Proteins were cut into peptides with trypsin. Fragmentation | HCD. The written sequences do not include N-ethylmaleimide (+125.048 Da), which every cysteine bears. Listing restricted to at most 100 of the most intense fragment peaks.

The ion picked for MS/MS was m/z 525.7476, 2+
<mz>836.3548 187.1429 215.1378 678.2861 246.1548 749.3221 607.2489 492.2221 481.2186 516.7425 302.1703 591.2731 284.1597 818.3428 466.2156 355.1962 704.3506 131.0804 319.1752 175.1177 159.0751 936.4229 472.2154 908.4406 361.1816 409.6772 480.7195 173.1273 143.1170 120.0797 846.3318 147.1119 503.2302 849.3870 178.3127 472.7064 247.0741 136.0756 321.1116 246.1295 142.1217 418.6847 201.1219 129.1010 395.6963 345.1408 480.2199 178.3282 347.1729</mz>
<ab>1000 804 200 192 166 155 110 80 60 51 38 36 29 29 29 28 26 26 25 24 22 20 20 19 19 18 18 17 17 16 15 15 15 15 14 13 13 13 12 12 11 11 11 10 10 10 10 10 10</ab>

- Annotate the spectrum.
  175.1177 = y1+ +R; 246.1548 = y2+ +A; 361.1816 = y3+ +D; 492.2221 = y4+ +M; 607.2489 = y5+ +D; 678.2861 = y6+ +A; 749.3221 = y7+ +A; 836.3548 = y8+ +S; 418.6847 = y8++; 215.1378 = b2+ +TL; 302.1703 = b3+ +S; 818.3428 = y8-H2O+; 409.6772 = y8-H2O++; 466.2156 = y9-H2O++; 284.1597 = b3-H2O+; 355.1962 = b4-H2O+; 187.1429 = a2+; 516.7425 = precursor-H2O++; 131.0804 = SA-CO internal; 159.0751 = SA internal; 173.1273 = LS-CO internal; 201.1219 = LS internal; 247.0741 = DM internal; 345.1408 = SAAD internal

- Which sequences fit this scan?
  TLSAADMDAR
Conf.: 99%
Alternative assignments: none

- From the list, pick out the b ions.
  b2 and b3.

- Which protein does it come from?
  BY PROTMAP: gi|342320658|gb|EGU12597.1| Ribosomal processing [Rhodotorula glutinis ATCC 204091] (FGENESH: predicted gene_1.172, A0A0K3CB04, Rhodotorula toruloides), residues 775 to 784; the same sequence is also encoded elsewhere (other genes: 2).